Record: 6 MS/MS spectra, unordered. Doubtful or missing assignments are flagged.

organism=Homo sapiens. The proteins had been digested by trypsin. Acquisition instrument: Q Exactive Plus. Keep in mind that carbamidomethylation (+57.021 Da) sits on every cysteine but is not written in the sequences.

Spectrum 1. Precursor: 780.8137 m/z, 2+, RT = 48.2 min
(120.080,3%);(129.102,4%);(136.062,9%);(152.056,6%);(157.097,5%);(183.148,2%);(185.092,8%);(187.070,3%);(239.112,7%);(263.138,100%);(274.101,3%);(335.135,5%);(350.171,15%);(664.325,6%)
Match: THS[Phospho]TSSSLGSGESPF (very weak); THSTSSS[Phospho]LGSGESPF (very weak); THSTSS[Phospho]SLGSGESPF (very weak); THSTSSSLGS[Phospho]GESPF (very weak)
These differ only in where the modification sits.
Annotated peaks (best match): y2 = 263.14 | y3 = 350.17 | b2 = 239.11 | internal-SP-CO = 157.10 | internal-SP = 185.09 | internal-GE = 187.07 | internal-SGE = 274.10 | imm F = 120.08

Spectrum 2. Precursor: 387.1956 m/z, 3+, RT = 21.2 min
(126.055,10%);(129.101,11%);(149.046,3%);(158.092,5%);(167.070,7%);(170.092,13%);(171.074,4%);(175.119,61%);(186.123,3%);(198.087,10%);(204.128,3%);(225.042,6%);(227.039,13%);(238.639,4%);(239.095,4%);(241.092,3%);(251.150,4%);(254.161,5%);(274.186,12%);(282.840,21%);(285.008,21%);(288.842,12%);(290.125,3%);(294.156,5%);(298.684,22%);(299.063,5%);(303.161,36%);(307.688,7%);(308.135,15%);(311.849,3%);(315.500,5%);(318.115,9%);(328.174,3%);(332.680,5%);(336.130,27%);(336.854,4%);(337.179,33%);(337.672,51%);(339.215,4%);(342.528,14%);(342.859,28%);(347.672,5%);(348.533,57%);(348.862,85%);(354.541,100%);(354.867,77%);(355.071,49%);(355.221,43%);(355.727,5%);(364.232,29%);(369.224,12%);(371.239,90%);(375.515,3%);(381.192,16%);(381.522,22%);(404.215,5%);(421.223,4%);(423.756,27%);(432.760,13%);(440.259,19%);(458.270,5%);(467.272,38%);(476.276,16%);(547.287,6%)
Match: QSHLRS[Phospho]PVR (very strong)
Modified residues: phosphorylation on S6
Molecular formula: C45H79N18O16P
Theoretical neutral mass: 1158.5659 Da
Protein: Mitotic deacetylase-associated SANT domain protein (MIDEAS, Q6PJG2)
Location: 631-639
Termini: one end was not made by the enzyme
Annotated peaks: y1 = 175.12 | y2 = 274.19 | y3 = 371.24 | y3++ = 186.12 | y5++ = 347.67 | y6++ = 404.22 | y7+++ = 315.50 | y1-NH3 = 158.09 | y4-H3PO4 = 440.26 | y5-H3PO4++ = 298.68 | y7-H3PO4++ = 423.76 | y8-H3PO4++ = 467.27 | b2-H2O = 198.09 | b3-NH3 = 336.13 | b5-NH3++ = 303.16 | precursor-H2O+++ = 381.19 | precursor-NH3+++ = 381.52 | internal-HL = 251.15

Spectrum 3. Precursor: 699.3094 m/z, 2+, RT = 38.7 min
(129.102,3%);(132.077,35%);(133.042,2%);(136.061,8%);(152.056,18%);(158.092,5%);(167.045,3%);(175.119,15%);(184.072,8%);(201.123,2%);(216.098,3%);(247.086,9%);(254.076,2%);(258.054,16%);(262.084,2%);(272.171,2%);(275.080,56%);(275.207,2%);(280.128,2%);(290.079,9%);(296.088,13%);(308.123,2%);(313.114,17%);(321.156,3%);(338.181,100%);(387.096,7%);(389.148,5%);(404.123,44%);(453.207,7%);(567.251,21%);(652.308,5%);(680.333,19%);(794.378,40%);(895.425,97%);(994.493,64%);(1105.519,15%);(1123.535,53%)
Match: NCEVTNLNDYR (very strong)
Modified residues: only the fixed ones
Molecular formula: C56H88N18O22S
Theoretical neutral mass: 1396.6041 Da
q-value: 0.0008
Termini: one end was not made by the enzyme
Annotated peaks: y1 = 175.12 | y2 = 338.18 | y3 = 453.21 | y4 = 567.25 | y5 = 680.33 | y6 = 794.38 | y7 = 895.43 | y8 = 994.49 | y9 = 1123.54 | b2 = 275.08 | b3 = 404.12 | y1-NH3 = 158.09 | y2-NH3 = 321.16 | y9-H2O = 1105.52 | b2-NH3 = 258.05 | b3-NH3 = 387.10 | a2 = 247.09 | internal-VT = 201.12 | internal-TN = 216.10 | internal-CE-CO = 262.08 | internal-CE = 290.08 | internal-CEV = 389.15 | imm C(cam) = 133.04

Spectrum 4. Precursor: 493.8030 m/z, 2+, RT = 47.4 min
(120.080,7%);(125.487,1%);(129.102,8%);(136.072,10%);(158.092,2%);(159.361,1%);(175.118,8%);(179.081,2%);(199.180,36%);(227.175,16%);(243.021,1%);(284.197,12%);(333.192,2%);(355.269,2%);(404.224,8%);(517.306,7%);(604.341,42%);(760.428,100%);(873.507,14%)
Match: ILGVSLAASR (very strong)
Modified residues: none
Molecular formula: C43H79N13O13
Theoretical neutral mass: 985.5920 Da
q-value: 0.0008
Protein: Enolase 1 (ENO1, P00924)
Location: 111-120
Termini: one end was not made by the enzyme
Annotated peaks: y1 = 175.12 | y3 = 333.19 | y4 = 404.22 | y5 = 517.31 | y6 = 604.34 | y8 = 760.43 | y9 = 873.51 | b2 = 227.18 | b3 = 284.20 | y1-NH3 = 158.09 | a2 = 199.18

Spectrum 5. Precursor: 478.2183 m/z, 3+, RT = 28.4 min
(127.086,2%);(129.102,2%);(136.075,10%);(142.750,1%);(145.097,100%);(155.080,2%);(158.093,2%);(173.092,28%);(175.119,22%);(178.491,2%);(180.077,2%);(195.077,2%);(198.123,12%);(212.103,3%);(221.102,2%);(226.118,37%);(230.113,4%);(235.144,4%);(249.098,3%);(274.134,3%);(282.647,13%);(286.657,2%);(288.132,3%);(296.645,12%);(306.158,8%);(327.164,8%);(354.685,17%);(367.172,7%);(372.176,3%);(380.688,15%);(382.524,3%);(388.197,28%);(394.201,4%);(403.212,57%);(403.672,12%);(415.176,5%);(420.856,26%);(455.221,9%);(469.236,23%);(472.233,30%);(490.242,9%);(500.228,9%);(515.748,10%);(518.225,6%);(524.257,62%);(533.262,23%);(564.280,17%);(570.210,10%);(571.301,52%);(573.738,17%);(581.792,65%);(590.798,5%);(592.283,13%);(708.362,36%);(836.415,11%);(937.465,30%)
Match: TAPQTQHVS[Phospho]PMR (very strong)
Modified residues: phosphorylation on S9
Molecular formula: C56H94N19O21PS
Theoretical neutral mass: 1431.6330 Da
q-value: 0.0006
Protein: Elongation factor 1-delta (EEF1D, P29692)
Location: 125-136
Termini: one end was not made by the enzyme
Annotated peaks: y1 = 175.12 | y2 = 306.16 | y3 = 403.21 | y4 = 570.21 | y6++ = 403.67 | y8++ = 518.23 | y10+++ = 420.86 | b2 = 173.09 | y1-NH3 = 158.09 | y4-H3PO4 = 472.23 | y5-H3PO4 = 571.30 | y6-H3PO4 = 708.36 | y6-H3PO4++ = 354.69 | y7-H3PO4 = 836.42 | y8-H3PO4 = 937.47 | y8-H3PO4++ = 469.24 | y9-H3PO4++ = 533.26 | y9-NH3++ = 573.74 | y10-H3PO4++ = 581.79 | b2-H2O = 155.08 | a2 = 145.10 | internal-PQ-CO = 198.12 | internal-QT-H2O = 212.10 | internal-PQ = 226.12 | internal-QT = 230.11 | internal-PQT = 327.16 | internal-TQH = 367.17 | internal-PQTQ = 455.22 | internal-PQTQH = 592.28

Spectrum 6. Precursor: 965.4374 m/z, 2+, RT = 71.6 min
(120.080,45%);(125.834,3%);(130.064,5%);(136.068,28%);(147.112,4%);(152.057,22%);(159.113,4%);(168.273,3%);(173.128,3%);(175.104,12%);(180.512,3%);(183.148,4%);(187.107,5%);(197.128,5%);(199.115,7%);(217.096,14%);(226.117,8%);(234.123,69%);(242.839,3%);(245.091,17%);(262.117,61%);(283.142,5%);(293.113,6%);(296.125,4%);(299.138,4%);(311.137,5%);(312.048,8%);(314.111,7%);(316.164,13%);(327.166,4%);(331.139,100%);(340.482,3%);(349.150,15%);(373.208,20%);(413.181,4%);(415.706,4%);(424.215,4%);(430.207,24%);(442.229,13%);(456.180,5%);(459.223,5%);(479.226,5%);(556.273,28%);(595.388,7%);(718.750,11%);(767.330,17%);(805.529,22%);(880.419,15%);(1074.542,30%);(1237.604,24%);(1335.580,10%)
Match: NFSVFYYEILNS[Phospho]PEK (very strong)
Modified residues: phosphorylation on S12
Molecular formula: C88H125N18O29P
Theoretical neutral mass: 1928.8597 Da
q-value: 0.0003
Termini: one end was not made by the enzyme
Annotated peaks: y1 = 147.11 | y3 = 373.21 | y6 = 767.33 | y7 = 880.42 | y10 = 1335.58 | b2 = 262.12 | b3 = 349.15 | y4-H3PO4 = 442.23 | y5-H3PO4 = 556.27 | y9-H3PO4 = 1074.54 | y10-H3PO4 = 1237.60 | b2-NH3 = 245.09 | b3-H2O = 331.14 | b4-H2O = 430.21 | a2 = 234.12 | internal-SV-CO = 159.11 | internal-SV = 187.11 | internal-FY-CO = 283.14 | internal-YE = 293.11 | internal-FY = 311.14 | imm F = 120.08